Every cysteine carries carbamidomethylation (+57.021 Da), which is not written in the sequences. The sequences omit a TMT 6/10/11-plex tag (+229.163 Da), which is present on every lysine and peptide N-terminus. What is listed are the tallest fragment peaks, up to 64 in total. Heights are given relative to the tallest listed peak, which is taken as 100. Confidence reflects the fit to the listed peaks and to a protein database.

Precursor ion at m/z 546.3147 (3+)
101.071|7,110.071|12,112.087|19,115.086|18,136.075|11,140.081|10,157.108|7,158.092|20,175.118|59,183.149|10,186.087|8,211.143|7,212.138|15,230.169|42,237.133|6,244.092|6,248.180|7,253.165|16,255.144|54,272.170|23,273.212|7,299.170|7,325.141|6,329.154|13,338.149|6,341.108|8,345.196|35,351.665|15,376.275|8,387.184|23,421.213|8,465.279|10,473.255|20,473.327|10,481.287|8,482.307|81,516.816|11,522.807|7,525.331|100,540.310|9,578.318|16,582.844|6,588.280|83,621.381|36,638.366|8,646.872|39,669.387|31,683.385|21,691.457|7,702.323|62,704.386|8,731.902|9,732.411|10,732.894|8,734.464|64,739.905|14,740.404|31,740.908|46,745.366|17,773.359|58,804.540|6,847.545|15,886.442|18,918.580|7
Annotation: 175.118 = y1 +R, 272.170 = y2 +P, 482.307 = y4 +PL, 525.331 = y9^2+, 582.844 = y10^2+ +D, 646.872 = y11^2+ +Q, 345.196 = b1 +D, 473.255 = b2 +Q, 588.280 = b3 +D, 702.323 = b4 +N, 773.359 = b5 +A, 886.442 = b6 +I, 578.318 = b8^2+ +IR, 683.385 = b10^2+ +PL, 157.108 = y1-H2O, 158.092 = y1-NH3, 255.144 = y2-NH3, 465.279 = y4-NH3, 621.381 = y5-NH3, 734.464 = y6-NH3, 847.545 = y7-NH3, 918.580 = y8-NH3, 516.816 = y9-NH3^2+, 638.366 = y11-NH3^2+, 745.366 = a5, 540.310 = p-H2O^3+, 183.149 = int. PL-CO, 186.087 = int. NA, 211.143 = int. PL, 244.092 = int. QD, 299.170 = int. NAI, 101.071 = imm Q, 112.087 = imm R-NH3, 230.169 = tag ion
Peptide: DQDNAIIRPLPR - 0.99
Modified residues: only the fixed ones; Calculated mass: 1635.9259 Da; Precursor error: -2.2 ppm; Share of listed intensity explained: 72%; Bond coverage: 9 of 11; Species: Mus musculus; Measured neutral mass: 1635.922 Da; Order taken from the database: I7-R8, P9-L10

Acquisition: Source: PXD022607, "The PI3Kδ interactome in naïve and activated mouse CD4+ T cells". The origin of the sample is Mus musculus. Experimental condition: material: CD4+ T cell blasts; extract: streptavidin affinity purification; mixed: p110δ-AviTag vs control pull-down, unstimulated vs TCR-stimulated. The enzyme used for digestion was trypsin. Precursors were fragmented using HCD; instrument: Q Exactive Plus.